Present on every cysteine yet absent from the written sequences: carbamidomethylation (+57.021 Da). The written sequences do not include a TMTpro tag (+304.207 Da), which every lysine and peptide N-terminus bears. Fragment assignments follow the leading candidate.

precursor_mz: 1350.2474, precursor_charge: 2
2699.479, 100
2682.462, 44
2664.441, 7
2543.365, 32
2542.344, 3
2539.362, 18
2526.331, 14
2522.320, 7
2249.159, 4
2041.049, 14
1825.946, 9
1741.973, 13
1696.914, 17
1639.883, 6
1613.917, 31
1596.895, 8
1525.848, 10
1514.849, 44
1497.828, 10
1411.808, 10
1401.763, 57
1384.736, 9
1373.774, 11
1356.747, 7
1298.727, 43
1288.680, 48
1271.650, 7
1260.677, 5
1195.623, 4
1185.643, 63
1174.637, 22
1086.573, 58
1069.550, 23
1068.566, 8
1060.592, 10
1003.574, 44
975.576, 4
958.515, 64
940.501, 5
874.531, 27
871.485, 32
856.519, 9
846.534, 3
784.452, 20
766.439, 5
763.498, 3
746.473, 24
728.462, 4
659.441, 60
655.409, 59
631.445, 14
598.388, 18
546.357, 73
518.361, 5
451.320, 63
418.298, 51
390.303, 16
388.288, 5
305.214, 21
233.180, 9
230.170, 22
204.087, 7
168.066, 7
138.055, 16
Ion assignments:
tag ion: 305.214
a1: 390.303
b1: 418.298
y1: 451.320
a2: 518.361
b2: 546.357
y2: 598.388
a3: 631.445
y3: 655.409
b3: 659.441
b4-H2O: 728.462
b4: 746.473
y4-H2O: 766.439
y4: 784.452
a5: 846.534
b5-H2O: 856.519
y5: 871.485
b5: 874.531
y6-H2O: 940.501
y6: 958.515
a6: 975.576
b6: 1003.574
b7: 1060.592
y7-H2O: 1068.566
y7-NH3: 1069.550
y7: 1086.573
b8: 1174.637
y8: 1185.643
a9: 1260.677
b9-NH3: 1271.650
b9: 1288.680
y9: 1298.727
a10: 1373.774
b10-NH3: 1384.736
b10: 1401.763
y10: 1411.808
b11-NH3: 1497.828
b11: 1514.849
y11: 1525.848
b12-NH3: 1596.895
b12: 1613.917
y12: 1639.883
y13: 1696.914
b13: 1741.973
y14: 1825.946
y16: 2041.049
b18: 2249.159
parent: 2699.479
Suggested sequence: LQISQEGNNIIVQSSEGFK
Match confidence: 99%
Other contenders: none
Molecular formula: C106[13C]14H197N27[15N]4O38
Theoretical neutral mass: 2698.4787 Da
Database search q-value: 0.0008
From protein: IgGFc-binding protein-like (LOC103058029, A0A9F5N504)
Precursor neutral mass: 2698.480 Da
Residues the ladder does not order: none

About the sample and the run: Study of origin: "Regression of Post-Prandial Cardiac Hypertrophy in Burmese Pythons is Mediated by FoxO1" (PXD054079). The biological material was derived from Python bivittatus. Sample details: material: heart ventricle tissue; mixed: pooled feeding timepoints (TMT multiplex). Peptides were produced with trypsin as the protease. Acquisition was done on Q Exactive HF-X. These are deconvoluted peaks, so an ion of higher charge, the precursor included, can appear at its 1+ m/z.